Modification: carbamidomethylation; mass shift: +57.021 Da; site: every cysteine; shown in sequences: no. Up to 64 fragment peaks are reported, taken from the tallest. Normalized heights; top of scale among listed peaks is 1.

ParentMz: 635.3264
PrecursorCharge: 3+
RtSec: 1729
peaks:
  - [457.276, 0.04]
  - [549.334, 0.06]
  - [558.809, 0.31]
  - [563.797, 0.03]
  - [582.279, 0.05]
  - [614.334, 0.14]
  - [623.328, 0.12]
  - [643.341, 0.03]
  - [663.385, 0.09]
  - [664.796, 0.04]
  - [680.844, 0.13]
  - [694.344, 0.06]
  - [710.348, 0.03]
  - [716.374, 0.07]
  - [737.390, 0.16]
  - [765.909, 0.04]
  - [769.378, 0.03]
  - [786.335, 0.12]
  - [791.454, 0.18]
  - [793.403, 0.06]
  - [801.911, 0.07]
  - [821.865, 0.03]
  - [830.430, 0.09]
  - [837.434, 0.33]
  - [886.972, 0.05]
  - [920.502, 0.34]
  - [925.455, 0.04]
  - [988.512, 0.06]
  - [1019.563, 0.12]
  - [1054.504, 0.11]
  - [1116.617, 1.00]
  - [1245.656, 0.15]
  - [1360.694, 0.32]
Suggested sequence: MVAELDEPVEQNFVRK
ID confidence: 0.99
PTMs: none
Molecular formula: C83H134N22O27S
Calculated monoisotopic mass: 1902.9509 Da
Precursor mass error: +3.4 ppm
Explained intensity: 79%
Precursor neutral mass: 1902.957 Da
Residues the ladder does not order: N12-K16
What each peak is: 1116.617 (y9+); 920.502 (y7+); 837.434 (y14++); 1360.694 (y11+); 558.809 (y9++); 791.454 (y6+); 737.390 (y12++); 1245.656 (y10+); 614.334 (y10-H2O++); 680.844 (y11++); 623.328 (y10++); 1019.563 (y8+); 663.385 (y5+); 801.911 (y13++); 793.403 (y13-NH3++); 886.972 (y15++)

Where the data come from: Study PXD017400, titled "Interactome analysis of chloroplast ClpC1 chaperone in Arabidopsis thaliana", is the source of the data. Material from Arabidopsis thaliana was analysed. The sample: material: rosette leaf, StrepTactin affinity eluate. Proteolytic enzyme: trypsin. Source instrument: Q Exactive.